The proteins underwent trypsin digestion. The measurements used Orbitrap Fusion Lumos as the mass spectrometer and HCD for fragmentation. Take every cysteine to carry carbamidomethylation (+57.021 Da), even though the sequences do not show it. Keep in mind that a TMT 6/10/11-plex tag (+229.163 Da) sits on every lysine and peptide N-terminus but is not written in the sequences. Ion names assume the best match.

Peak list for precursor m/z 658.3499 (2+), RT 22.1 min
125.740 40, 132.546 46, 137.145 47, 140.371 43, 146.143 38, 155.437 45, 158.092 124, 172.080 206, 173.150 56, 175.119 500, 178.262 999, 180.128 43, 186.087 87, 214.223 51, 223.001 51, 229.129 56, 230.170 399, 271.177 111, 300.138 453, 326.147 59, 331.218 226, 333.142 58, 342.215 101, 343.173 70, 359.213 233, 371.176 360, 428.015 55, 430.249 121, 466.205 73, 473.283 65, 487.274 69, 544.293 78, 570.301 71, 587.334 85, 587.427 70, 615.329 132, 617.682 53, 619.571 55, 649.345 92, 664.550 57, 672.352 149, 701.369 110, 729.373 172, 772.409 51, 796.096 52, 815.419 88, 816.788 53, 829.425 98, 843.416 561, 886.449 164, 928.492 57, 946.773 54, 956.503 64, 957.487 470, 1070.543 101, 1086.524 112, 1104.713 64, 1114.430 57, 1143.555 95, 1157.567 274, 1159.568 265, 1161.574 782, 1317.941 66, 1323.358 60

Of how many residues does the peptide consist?
Length: 12 residues.

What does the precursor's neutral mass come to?
Result 1314.685 Da; calc: (m/z − 1.00728) × 2.

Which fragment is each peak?
b8 843.416; y1 175.119; y11 957.487; intact tag 230.170; b1 359.213; a1 331.218; b7 729.373; y10 886.449; b6 672.352; b5 615.329; y1-NH3 158.092; b2 430.249; y7 701.369; b10 1070.543; y9 829.425; prec-H2O++ 649.345; a8 815.419; int NA 186.087; a5 587.334; b4 544.293; y5-NH3 570.301; y3-NH3 343.173; b3 487.274; y4 473.283; b9 956.503; y2-NH3 229.129; y8 772.409

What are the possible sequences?
EAGGAGGNINAR
Estimated probability: 99%

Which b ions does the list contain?
b1, b2, b3, b4, b5, b6, b7, b8, b9 and b10.

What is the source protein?
G patch domain and ankyrin repeats 1 (A0A8C2LMY6), residues 133 to 144; the same sequence is also encoded elsewhere (other genes: 1).